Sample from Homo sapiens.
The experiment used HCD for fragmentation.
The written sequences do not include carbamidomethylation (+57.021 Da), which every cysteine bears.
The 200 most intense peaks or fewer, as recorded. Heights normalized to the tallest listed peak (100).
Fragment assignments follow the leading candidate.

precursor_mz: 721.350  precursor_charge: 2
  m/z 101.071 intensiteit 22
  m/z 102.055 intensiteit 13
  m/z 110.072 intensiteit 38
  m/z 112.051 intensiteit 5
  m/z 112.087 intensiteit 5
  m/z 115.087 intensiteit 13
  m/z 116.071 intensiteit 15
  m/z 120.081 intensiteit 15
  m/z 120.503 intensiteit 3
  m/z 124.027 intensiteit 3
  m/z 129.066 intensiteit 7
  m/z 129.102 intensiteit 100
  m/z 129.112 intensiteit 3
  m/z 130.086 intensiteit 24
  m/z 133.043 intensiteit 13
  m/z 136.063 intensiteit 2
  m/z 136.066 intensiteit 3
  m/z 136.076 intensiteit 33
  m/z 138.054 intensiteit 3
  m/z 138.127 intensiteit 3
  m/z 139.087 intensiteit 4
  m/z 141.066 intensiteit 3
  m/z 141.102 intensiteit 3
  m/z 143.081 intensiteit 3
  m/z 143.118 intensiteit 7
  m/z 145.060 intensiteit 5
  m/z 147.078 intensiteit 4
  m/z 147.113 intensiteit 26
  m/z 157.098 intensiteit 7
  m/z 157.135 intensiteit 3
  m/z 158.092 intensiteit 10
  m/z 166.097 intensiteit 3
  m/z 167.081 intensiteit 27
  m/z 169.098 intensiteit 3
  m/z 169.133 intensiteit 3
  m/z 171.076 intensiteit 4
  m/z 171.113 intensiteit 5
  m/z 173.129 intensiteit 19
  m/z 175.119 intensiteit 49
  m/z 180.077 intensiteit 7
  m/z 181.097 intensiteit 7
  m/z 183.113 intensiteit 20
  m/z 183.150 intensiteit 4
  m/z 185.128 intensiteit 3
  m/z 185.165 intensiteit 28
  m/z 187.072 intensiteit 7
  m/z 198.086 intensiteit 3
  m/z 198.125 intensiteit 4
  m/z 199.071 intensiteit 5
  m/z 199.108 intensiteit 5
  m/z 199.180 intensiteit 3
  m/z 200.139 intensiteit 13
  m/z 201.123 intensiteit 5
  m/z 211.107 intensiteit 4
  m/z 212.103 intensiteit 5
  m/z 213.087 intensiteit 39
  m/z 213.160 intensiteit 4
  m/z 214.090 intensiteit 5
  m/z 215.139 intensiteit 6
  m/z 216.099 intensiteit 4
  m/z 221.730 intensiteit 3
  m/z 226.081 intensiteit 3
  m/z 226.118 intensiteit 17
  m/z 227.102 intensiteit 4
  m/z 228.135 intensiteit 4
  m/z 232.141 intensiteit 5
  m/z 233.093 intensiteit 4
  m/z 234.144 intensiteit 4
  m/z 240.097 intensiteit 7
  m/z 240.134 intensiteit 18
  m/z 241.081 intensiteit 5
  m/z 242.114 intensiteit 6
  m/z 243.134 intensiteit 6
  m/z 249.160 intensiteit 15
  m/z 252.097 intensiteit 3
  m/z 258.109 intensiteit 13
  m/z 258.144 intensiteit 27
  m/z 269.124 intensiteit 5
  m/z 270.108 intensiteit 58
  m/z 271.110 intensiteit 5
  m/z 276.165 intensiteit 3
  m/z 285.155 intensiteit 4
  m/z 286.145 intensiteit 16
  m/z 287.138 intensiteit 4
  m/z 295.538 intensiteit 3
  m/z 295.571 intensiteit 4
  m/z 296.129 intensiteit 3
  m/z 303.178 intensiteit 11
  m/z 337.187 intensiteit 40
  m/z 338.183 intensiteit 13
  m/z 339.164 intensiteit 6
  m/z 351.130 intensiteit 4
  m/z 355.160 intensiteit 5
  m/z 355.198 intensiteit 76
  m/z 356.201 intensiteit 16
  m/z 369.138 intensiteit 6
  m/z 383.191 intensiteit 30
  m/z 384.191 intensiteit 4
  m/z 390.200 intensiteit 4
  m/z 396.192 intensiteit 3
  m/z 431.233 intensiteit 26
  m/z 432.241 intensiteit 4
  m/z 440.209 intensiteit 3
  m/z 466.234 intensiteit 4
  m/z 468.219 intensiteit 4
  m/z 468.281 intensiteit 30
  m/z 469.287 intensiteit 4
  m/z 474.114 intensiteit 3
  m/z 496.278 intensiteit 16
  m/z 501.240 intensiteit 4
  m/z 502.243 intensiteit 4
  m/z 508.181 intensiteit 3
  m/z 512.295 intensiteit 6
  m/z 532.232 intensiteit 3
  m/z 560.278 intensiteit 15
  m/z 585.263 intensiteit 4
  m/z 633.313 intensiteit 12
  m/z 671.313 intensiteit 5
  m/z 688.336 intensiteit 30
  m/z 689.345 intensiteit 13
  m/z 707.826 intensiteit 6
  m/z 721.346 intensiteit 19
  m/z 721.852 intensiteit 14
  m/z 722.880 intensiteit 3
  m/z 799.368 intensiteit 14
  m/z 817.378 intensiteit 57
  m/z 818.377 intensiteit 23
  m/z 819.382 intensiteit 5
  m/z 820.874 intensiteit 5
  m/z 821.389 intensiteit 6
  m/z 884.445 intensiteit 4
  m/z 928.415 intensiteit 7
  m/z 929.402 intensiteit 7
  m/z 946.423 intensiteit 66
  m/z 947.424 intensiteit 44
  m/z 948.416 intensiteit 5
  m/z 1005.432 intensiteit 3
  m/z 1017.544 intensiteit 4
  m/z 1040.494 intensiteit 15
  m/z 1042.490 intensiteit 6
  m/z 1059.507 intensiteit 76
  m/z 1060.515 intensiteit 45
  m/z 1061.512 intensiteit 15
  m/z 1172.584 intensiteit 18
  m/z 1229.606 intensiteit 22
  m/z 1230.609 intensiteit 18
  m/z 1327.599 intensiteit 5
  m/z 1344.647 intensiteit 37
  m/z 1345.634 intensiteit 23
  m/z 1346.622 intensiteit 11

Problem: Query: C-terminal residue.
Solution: R, that is, arginine.

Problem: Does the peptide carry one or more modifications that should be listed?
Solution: Yes, list deamidation on N2.

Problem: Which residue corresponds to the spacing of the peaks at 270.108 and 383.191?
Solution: Observed 113.083, residue mass 113.084, matched to leucine or isoleucine (L/I).

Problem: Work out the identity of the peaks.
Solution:
y1	175.12
y2	303.18
y3	431.23
y4	560.28
y5	688.34
y6	817.38
y7	946.42
y8	1059.51
y9	1172.58
y10	1229.61
y11	1344.65
b2	213.09
b3	270.11
b4	383.19
b5	496.28
y1-NH3	158.09
y5-NH3	671.31
y6-H2O	799.37
y7-H2O	928.42
y7-NH3	929.40
b3-H2O	252.10
a3	242.11
a4	355.20
a5	468.28
parent 2+	721.35
Q immonium	101.07
E immonium	102.06
R-NH3 immonium	112.09
R immonium	129.11
b2 isotope	214.09
b3 isotope	271.11
a4 isotope	356.20
b4 isotope	384.19
a5 isotope	469.29
y5 isotope	689.35
parent 2+ isotope	721.85
y6 isotope	818.38
y6 2nd isotope	819.38
y7 isotope	947.42
y8 isotope	1060.52
y8 2nd isotope	1061.51
y10 isotope	1230.61

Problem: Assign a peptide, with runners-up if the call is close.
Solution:
* PN(deam)GILEEQEQQR | near certain, 99%